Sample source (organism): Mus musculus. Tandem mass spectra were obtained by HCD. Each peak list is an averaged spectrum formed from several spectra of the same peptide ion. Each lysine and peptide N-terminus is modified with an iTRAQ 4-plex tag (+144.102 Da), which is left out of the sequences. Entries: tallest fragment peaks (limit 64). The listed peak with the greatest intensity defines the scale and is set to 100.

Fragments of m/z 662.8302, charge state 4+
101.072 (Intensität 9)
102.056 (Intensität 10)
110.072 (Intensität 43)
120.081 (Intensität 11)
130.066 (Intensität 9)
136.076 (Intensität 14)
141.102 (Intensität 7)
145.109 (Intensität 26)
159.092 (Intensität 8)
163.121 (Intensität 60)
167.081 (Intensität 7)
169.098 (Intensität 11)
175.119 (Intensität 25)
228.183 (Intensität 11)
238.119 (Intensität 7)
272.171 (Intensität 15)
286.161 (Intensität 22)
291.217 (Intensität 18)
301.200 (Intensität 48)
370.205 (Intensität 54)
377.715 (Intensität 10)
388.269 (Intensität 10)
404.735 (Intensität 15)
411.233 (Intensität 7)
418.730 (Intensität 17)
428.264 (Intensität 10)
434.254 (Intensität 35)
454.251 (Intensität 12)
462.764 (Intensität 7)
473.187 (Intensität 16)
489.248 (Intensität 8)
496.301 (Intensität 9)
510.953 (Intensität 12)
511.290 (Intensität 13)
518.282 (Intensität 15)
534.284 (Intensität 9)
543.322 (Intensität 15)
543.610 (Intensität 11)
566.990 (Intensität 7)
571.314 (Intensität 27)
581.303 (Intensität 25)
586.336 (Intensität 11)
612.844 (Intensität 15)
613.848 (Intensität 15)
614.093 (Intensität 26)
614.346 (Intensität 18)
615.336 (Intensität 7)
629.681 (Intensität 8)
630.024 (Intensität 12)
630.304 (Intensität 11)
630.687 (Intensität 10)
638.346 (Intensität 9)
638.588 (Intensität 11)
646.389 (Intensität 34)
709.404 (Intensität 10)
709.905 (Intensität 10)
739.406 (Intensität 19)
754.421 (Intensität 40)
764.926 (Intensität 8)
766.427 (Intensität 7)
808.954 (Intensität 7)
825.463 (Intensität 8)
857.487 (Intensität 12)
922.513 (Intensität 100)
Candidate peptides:
- FAAHVS(+79.97)PAQGS(+79.97)PKPAPAASPGVR (prob. 0.99)
Modified residues: phosphorylation on S6 and phosphorylation on S11
Chemical formula: C106[13C]6H180N32[15N]2O36P2
Theoretical neutral mass: 2647.2917 Da
Intensity explained: 56%
Annotation:
101.072 (Intensität 9) = immonium Q
102.056 (Intensität 10) = unassigned
110.072 (Intensität 43) = immonium H
120.081 (Intensität 11) = immonium F
130.066 (Intensität 9) = unassigned
136.076 (Intensität 14) = unassigned
141.102 (Intensität 7) = int PA-CO
145.109 (Intensität 26) = cleaved tag
159.092 (Intensität 8) = unassigned
163.121 (Intensität 60) = unassigned
167.081 (Intensität 7) = unassigned
169.098 (Intensität 11) = int PA
175.119 (Intensität 25) = y1
228.183 (Intensität 11) = unassigned
238.119 (Intensität 7) = unassigned
272.171 (Intensität 15) = unassigned
286.161 (Intensität 22) = b4++
291.217 (Intensität 18) = unassigned
301.200 (Intensität 48) = unassigned
370.205 (Intensität 54) = b6-H3PO4++
377.715 (Intensität 10) = y8++
388.269 (Intensität 10) = unassigned
404.735 (Intensität 15) = unassigned
411.233 (Intensität 7) = y4-NH3
418.730 (Intensität 17) = b7-H3PO4++
428.264 (Intensität 10) = y4
434.254 (Intensität 35) = b3
454.251 (Intensität 12) = b8-H3PO4++
462.764 (Intensität 7) = unassigned
473.187 (Intensität 16) = unassigned
489.248 (Intensität 8) = unassigned
496.301 (Intensität 9) = unassigned
510.953 (Intensität 12) = unassigned
511.290 (Intensität 13) = unassigned
518.282 (Intensität 15) = b9-H3PO4++
534.284 (Intensität 9) = unassigned
543.322 (Intensität 15) = a4
543.610 (Intensität 11) = unassigned
566.990 (Intensität 7) = unassigned
571.314 (Intensität 27) = b4
581.303 (Intensität 25) = unassigned
586.336 (Intensität 11) = y6
612.844 (Intensität 15) = unassigned
613.848 (Intensität 15) = unassigned
614.093 (Intensität 26) = unassigned
614.346 (Intensität 18) = unassigned
615.336 (Intensität 7) = unassigned
629.681 (Intensität 8) = unassigned
630.024 (Intensität 12) = unassigned
630.304 (Intensität 11) = unassigned
630.687 (Intensität 10) = unassigned
638.346 (Intensität 9) = precursor-H3PO4++++
638.588 (Intensität 11) = precursor-H3PO4++++ iso1
646.389 (Intensität 34) = y12++
709.404 (Intensität 10) = y14-H3PO4++
709.905 (Intensität 10) = y14-H3PO4++ iso1
739.406 (Intensität 19) = b6-H3PO4
754.421 (Intensität 40) = y8
764.926 (Intensität 8) = unassigned
766.427 (Intensität 7) = unassigned
808.954 (Intensität 7) = y16-H3PO4++
825.463 (Intensität 8) = y9
857.487 (Intensität 12) = y17-H3PO4++
922.513 (Intensität 100) = y10